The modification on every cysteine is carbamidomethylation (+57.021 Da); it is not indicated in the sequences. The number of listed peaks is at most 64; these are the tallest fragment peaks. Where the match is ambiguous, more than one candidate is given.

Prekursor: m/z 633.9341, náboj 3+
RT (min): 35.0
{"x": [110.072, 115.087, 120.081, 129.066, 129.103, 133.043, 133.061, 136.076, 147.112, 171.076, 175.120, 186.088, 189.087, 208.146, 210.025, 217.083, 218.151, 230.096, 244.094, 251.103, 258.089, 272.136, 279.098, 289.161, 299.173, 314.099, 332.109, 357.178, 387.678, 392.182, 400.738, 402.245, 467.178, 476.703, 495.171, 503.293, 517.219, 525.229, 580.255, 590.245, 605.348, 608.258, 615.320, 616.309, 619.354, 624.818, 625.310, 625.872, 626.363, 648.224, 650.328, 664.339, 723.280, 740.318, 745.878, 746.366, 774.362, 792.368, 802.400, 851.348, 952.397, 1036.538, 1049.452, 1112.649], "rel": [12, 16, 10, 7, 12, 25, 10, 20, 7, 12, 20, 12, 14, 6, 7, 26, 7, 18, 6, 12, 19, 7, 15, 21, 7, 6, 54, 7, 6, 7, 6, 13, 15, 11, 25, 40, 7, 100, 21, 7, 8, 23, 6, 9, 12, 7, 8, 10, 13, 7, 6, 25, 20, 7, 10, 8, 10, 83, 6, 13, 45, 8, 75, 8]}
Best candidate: TDDYLDQPCCETINR, 99%
PTMs: only the fixed ones | Chemical formula: C76H118N22O31S2 | Calculated monoisotopic mass: 1898.7775 Da | Explained intensity: 73% | Source protein: Rab GDP dissociation inhibitor beta (Gdi2, Q61598) | Position in protein: 194-208 | Taxon: Mus musculus
Fragment ions:
| m/z | ion |
|---|---|
| 133.043 | C(cam) immonium |
| 136.076 | Y immonium |
| 175.120 | y1 |
| 189.087 | a2 |
| 217.083 | b2 |
| 230.096 | internal PC-CO |
| 244.094 | internal DQ |
| 251.103 | internal DY-CO |
| 258.089 | internal PC |
| 272.136 | y2-NH3 |
| 279.098 | internal DY |
| 289.161 | y2 |
| 314.099 | b3-H2O |
| 332.109 | b3 |
| 357.178 | internal LDQ |
| 387.678 | y6-H2O++ |
| 392.182 | internal DYL |
| 402.245 | y3 |
| 467.178 | a4 |
| 476.703 | y7++ |
| 495.171 | b4 |
| 503.293 | y4 |
| 525.229 | y8++ |
| 580.255 | y9-H2O++ |
| 590.245 | b5-H2O |
| 608.258 | b5 |
| 723.280 | b6 |
| 774.362 | y6-H2O |
| 792.368 | y6 |
| 851.348 | b7 |
| 952.397 | y7 |
| 1049.452 | y8 |

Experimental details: Origin (species): Mus musculus. Sample conditions: material: primary myoblasts; genotype: floxed control (Tnf flox); time: 2 days differentiation; extract: cytoplasmic protein fraction. Peptides were generated by digestion with trypsin. Fragmentation was carried out by HCD, with Orbitrap Exploris 480 as the instrument.